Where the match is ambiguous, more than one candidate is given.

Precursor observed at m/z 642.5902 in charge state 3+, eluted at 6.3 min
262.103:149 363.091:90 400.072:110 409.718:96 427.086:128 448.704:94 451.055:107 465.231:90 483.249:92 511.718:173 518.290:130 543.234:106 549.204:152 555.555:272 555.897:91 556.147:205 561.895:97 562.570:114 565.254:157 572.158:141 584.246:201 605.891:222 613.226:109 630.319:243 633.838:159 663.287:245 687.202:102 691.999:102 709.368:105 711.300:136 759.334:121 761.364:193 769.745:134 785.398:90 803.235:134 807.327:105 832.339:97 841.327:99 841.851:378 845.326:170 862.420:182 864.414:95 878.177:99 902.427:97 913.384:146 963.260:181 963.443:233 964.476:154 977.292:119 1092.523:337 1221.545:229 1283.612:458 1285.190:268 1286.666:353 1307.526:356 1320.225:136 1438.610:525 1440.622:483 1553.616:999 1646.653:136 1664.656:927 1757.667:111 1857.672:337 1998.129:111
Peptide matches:
1. DEQDNCEETTNEKKDQ, near certain, 99%
PTMs: none
Monoisotopic mass: 1924.7592 Da
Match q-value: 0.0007
Measured neutral mass: 1924.749 Da
Stretches of unproven order: D1-Q3, N5-C6, E8-T9, N11-E12, D15-Q16
Ions assigned:
  262.103 y2
  518.290 y4
  630.319 y5-17
  687.202 b6-18
  711.300 y12-17(2+)
  761.364 y6
  832.339 y14-18(2+)
  862.420 y7
  1092.523 y9
  1221.545 y10
  1307.526 y11-17
  1438.610 y12
  1553.616 y13
  1646.653 b14-18
  1664.656 b14

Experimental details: Sample source (organism): Mus musculus. No protease was used to prepare these peptides. Recorded on timsTOF Pro.